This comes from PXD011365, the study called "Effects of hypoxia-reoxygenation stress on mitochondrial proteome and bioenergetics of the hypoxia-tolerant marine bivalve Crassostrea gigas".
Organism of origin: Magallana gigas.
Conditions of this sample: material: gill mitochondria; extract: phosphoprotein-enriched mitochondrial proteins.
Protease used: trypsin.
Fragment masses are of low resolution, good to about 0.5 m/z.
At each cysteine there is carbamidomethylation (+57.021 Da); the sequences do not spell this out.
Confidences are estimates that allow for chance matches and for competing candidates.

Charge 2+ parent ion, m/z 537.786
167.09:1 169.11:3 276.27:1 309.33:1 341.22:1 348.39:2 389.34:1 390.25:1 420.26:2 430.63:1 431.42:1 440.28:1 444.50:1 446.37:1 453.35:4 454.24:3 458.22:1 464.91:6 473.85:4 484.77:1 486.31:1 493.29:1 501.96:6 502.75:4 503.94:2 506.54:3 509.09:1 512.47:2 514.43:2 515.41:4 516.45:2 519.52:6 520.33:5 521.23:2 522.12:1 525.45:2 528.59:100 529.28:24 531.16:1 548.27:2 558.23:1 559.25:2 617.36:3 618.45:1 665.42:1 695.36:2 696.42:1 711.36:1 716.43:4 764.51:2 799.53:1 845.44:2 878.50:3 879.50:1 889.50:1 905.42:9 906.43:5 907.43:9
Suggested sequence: AGTEVEVIEK
Assignment confidence: 0.99
PTMs: none
Formula: C46H79N11O18
Calculated monoisotopic mass: 1073.5605 Da
Intensity explained: 44%
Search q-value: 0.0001
Neutral mass: 1073.557 Da
Order not shown by the fragments: A1-G2, E6-K10
Fragment assignments:
- y8++, 473.85
- p-H2O++, 528.59
- y5, 617.36
- y5 isotope, 618.45
- y6, 716.43
- y7, 845.44